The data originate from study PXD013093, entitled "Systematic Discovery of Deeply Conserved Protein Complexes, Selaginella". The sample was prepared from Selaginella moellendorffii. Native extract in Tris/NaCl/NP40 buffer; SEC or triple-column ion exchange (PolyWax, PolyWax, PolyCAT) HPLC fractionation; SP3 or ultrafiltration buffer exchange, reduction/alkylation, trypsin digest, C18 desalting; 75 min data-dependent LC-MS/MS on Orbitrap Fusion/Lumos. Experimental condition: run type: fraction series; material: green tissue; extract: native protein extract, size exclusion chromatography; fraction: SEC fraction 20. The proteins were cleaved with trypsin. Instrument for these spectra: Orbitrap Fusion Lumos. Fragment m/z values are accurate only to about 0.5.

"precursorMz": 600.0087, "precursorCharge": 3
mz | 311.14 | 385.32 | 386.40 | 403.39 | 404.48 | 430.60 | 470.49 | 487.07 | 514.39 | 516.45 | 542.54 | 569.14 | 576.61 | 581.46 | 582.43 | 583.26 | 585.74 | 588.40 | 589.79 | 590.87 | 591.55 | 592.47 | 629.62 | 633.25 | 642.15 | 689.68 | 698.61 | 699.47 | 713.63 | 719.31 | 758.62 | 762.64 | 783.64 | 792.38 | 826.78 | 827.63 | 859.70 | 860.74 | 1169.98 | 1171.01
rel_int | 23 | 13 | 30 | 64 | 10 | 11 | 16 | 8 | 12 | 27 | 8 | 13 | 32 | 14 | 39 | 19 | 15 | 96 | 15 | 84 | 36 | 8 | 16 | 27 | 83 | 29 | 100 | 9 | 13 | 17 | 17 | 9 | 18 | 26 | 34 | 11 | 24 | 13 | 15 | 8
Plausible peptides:
#1 NTQGIQALLTEILQQK | very high
PTMs: none; Calculated mass: 1796.9996 Da; Share of listed intensity explained: 61%; Bond coverage: 11 of 15; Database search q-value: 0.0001; Residues whose order the peaks leave open: N1-T2, Q3-I5, Q6-A7
Peak assignments:
b13++ 698.61
b12++ 642.15
y3 403.39
b15++ 826.78
b11-H2O++ 576.61
y3-NH3 386.40
b13-H2O++ 689.68
b12-H2O++ 633.25
y4 516.45
y14++ 792.38
y7 859.70
y6 758.62
y13-H2O++ 719.31
y5 629.62
b9++ 470.49
b11++ 585.74
y7 13C 860.74
y3-H2O 385.32
b7 713.63
b5 514.39
y7++ 430.60
y3 13C 404.48
b14++ 762.64
y8++ 487.07